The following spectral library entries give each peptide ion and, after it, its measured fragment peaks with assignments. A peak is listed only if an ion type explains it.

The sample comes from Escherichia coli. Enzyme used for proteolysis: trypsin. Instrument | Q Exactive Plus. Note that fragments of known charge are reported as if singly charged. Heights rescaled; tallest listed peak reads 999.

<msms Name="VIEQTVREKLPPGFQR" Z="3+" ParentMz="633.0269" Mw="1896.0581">
<moz>185.1646 213.1593 302.6634 542.3115 604.3185 614.3564 701.3718 814.4515 834.4467 899.5047 955.5217 1083.6195 1178.6849 1196.6992 1293.7480 1427.8062 1555.8695 1684.9072 1797.9836</moz>
<intensity>263 140 19 34 146 35 999 41 29 77 14 50 134 326 46 50 152 841 16</intensity>
<assignment>"a2" "b2" "y5 2+" "b9 2+" "y5" "y10 2+" "y6" "y7" "y14-NH3 2+" "y15 2+" "b8" "b9" "b10-H2O" "b10" "b11" "y12" "y13" "y14" "y15"</assignment>
</msms>
P(correct): 99%

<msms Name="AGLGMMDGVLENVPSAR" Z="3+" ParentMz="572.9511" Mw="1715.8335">
<moz>102.0554 104.0535 143.1179 171.1129 175.1190 215.6239 242.1499 243.1323 333.1884 413.2159 430.2417 529.3096 626.3240 643.3513 715.2846 772.3956 804.3739 814.3629 832.3730 885.4773 1074.4965 1188.5345</moz>
<intensity>45 20 88 32 94 107 19 64 55 52 999 30 38 218 19 129 39 33 91 96 19 40</intensity>
<assignment>"E immonium" "M immonium" "int. GL-CO" "int. GL" "y1" "y4 2+" "b3" "int. LE" "y3" "y4-NH3" "y4" "y5" "y6-NH3" "y6" "b8-H2O" "y7" "a9" "b9-H2O" "b9" "y8" "b11" "b12"</assignment>
</msms>
P(correct): 99%